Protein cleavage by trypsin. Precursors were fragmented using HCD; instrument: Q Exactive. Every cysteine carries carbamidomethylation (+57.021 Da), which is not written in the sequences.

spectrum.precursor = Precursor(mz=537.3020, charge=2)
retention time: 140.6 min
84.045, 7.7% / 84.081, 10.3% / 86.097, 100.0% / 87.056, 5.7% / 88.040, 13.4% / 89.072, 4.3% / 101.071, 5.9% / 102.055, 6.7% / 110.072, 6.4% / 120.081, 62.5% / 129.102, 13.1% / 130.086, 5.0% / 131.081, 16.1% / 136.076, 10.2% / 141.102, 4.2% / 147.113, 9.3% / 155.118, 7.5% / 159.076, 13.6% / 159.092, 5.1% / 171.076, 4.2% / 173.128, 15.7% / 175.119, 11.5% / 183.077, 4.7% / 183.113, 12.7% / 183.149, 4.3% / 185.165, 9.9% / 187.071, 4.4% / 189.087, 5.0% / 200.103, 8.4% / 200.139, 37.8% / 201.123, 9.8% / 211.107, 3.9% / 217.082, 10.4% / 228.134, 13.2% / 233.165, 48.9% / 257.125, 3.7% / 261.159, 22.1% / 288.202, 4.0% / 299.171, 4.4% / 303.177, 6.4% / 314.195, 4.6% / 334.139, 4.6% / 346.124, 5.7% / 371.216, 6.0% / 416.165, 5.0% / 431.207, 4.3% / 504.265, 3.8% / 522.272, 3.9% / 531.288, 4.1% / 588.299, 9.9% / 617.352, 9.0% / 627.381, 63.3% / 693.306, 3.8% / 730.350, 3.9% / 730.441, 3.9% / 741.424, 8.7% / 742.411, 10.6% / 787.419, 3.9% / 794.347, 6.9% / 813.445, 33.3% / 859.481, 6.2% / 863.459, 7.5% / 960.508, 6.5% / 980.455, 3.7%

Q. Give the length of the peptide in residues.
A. It contains 9 residues.

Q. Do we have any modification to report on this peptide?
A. Modifications to report: none.

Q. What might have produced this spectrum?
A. LFADPEIIR
Est. probability: 99%

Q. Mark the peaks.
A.
ion	m/z
imm E-H2O	84.045
imm L/I	86.097
imm D	88.040
imm E	102.055
imm F	120.081
internal-AD-CO	159.076
y1	175.119
internal-AD	187.071
a2	233.165
b2	261.159
y2	288.202
y5(2+)	314.195
internal-FAD	334.139
y5	627.381
y6	742.411
y7	813.445
y8	960.508

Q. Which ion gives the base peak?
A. m/z 86.097: imm L/I, the immonium ion of leucine or isoleucine.